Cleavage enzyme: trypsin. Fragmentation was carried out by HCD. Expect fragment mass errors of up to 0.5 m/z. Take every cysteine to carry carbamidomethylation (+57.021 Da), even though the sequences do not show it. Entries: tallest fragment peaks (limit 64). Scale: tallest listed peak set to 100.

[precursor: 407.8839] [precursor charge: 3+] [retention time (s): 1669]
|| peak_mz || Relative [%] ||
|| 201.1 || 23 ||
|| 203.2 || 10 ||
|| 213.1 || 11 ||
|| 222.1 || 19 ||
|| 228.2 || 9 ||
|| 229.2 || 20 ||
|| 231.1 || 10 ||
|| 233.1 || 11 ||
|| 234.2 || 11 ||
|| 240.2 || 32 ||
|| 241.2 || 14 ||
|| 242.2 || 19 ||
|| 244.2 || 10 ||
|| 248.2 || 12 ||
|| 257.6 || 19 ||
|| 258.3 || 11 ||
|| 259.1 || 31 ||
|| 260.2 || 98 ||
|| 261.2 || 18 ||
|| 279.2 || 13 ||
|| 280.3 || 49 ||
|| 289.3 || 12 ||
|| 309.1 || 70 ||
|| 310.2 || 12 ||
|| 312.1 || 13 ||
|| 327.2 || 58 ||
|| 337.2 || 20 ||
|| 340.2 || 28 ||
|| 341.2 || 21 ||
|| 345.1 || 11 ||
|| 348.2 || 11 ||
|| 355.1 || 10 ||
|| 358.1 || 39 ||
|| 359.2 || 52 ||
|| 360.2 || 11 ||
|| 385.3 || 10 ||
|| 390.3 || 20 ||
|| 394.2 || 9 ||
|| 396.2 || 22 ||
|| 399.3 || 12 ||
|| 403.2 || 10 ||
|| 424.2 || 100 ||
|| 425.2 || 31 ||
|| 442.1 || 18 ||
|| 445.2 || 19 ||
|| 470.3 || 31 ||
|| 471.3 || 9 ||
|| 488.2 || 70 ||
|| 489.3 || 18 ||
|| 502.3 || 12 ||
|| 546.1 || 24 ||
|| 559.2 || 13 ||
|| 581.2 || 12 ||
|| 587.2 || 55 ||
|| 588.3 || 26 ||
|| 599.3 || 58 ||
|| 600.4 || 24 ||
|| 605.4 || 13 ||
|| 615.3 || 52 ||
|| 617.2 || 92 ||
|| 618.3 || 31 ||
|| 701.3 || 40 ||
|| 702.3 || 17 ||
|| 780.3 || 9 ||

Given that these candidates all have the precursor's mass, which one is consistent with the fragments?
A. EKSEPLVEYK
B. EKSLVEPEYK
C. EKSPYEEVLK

C: EKSPYEEVLK. b and y ion matches: 3 for A, 5 for B and 11 for C.

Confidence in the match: almost certain
Labelled peaks: 260.2 [y2], 617.2 [y5], 309.1 [y5 2+], 488.2 [y4], 359.2 [y3], 618.3 [y5 M+1], 489.3 [y4 M+1], 442.1 [b4], 345.1 [b3], 360.2 [y3 M+1], 780.3 [y6]